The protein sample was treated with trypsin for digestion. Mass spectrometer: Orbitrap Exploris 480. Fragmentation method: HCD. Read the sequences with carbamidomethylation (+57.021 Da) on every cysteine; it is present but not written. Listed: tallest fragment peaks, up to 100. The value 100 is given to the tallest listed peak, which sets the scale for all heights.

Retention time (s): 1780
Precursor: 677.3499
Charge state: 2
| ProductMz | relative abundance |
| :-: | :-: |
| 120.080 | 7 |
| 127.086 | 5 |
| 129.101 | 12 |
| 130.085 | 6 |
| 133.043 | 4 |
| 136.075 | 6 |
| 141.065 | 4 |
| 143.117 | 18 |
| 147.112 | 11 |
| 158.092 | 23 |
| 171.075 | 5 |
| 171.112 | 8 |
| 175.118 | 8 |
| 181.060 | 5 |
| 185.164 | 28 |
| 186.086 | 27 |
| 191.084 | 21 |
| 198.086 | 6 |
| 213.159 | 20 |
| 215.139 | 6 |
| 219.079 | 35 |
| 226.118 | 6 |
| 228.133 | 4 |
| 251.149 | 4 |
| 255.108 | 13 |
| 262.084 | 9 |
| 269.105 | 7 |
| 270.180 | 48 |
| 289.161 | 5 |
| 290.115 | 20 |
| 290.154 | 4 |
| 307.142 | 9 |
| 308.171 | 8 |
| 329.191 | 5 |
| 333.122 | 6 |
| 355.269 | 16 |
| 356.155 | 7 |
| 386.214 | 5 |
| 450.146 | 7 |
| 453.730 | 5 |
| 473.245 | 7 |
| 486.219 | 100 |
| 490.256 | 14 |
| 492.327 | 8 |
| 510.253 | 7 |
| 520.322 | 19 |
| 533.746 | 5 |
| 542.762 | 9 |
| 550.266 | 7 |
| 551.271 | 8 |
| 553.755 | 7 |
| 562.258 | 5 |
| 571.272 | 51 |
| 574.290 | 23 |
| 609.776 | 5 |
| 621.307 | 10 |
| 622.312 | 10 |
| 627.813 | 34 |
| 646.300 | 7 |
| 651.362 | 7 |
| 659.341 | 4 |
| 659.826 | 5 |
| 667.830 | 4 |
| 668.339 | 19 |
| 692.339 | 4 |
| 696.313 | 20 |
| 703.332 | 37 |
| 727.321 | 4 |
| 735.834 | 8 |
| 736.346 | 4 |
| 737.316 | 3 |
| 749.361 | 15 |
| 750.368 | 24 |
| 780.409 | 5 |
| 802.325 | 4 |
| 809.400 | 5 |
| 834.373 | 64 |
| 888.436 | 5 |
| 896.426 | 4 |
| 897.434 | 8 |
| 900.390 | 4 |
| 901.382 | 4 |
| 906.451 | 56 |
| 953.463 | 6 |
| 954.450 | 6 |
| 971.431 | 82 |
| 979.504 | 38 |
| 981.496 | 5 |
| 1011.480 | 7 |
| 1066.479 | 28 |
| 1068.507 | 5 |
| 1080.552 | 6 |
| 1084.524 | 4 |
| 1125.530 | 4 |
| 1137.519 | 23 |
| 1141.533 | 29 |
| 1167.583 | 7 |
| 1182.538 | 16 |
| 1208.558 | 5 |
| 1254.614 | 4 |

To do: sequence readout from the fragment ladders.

With m/z 677.3499 and charge 2+, the precursor has a neutral mass of 1352.685 Da.

From the C-terminus, the y series, with water plus one proton (19.018) as its origin:
y1 175.118: +156.100 = R
y3 329.191: +154.073 = a gap, perhaps G + P
y4 386.214: +57.023 = G
y5 473.245: +87.031 = S
y6 574.290: +101.045 = T
y7 703.332: +129.042 = E
y8 834.373: +131.041 = M
y9 971.431: +137.058 = H
y10 1084.524: +113.093 = L/I
y11 1141.533: +57.009 = G
y12 1254.614: +113.081 = L/I
Remainder from the last y ion to MH+: 99.08 = V

Here is the b series, read from the N-terminus and starting from a proton (1.007):
b2 213.159: +212.152 = a gap, perhaps L/I + V
b3 270.180: +57.021 = G
b5 520.322: +250.142 = a gap, perhaps H + L/I
b6 651.362: +131.040 = M
b7 780.409: +129.047 = E

The steps fix VLGLHMETSG[154.073]R, where a mass stands for residues that they leave open. I and L are not distinguished.

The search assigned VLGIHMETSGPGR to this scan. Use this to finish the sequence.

PG accounts for the 154.073 gap (calc. 154.074).
Peptide mass: 1352.687 Da (calculated).

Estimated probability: 99%
Annotated peaks: {"143.117": "internal-LG-CO", "158.092": "y1-NH3", "171.112": "internal-LG", "175.118": "y1", "185.164": "a2", "213.159": "b2", "251.149": "internal-IH", "269.105": "internal-HM", "270.180": "b3", "308.171": "internal-GIH", "329.191": "y3", "386.214": "y4", "473.245": "y5", "486.219": "y9++", "492.327": "a5", "520.322": "b5", "542.762": "y10++", "571.272": "y11++", "574.290": "y6", "627.813": "y12++", "651.362": "b6", "668.339": "precursor-H2O++", "703.332": "y7", "780.409": "b7", "834.373": "y8", "971.431": "y9", "1084.524": "y10", "1141.533": "y11", "1254.614": "y12"}